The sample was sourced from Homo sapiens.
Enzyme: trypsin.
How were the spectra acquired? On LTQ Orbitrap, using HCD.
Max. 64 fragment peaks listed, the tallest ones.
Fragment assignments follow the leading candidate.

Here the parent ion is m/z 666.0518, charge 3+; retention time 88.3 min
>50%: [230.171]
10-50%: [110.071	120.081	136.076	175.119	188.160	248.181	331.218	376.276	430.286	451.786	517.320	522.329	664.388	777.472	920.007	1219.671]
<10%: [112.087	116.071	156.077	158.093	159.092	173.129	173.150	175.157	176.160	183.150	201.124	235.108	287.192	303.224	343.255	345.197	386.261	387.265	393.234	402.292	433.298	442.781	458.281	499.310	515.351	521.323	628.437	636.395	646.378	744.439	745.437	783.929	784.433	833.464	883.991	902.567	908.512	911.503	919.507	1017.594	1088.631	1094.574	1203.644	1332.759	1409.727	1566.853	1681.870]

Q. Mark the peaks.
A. 175.12 -> y1+ | 387.27 -> y4++ | 902.57 -> y5+ | 451.79 -> y5++ | 1017.59 -> y6+ | 1088.63 -> y7+ | 1219.67 -> y8+ | 1332.76 -> y9+ | 1566.85 -> y11+ | 783.93 -> y11++ | 833.46 -> y12++ | 331.22 -> b1+ | 430.29 -> b2+ | 517.32 -> b3+ | 664.39 -> b4+ | 777.47 -> b5+ | 908.51 -> b6+ | 1094.57 -> b8+ | 158.09 -> y1-NH3+ | 515.35 -> y2-NH3+ | 628.44 -> y3-NH3+ | 442.78 -> y5-H2O++ | 499.31 -> b3-H2O+ | 646.38 -> b4-H2O+ | 303.22 -> a1+ | 402.29 -> a2+ | 636.40 -> a4+ | 235.11 -> int(SF) | 112.09 -> immonium R-NH3 | 120.08 -> immonium F | 230.17 -> tag ion | 784.43 -> y11++ iso1

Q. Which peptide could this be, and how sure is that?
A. (tmt)-TVSFIMADEQLK(tmt)R
Reliability: high, 99%

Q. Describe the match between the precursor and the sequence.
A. Theory gives m/z 666.0482; the error is then +5.4 ppm.

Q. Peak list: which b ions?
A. b1, b2, b3, b4, b5, b6 and b8.

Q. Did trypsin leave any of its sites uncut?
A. It contains 1, located after K12.

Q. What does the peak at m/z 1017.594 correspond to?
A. Peak m/z 1017.594 -> y6+: the last 6 residues (DEQLKR), charge 1+.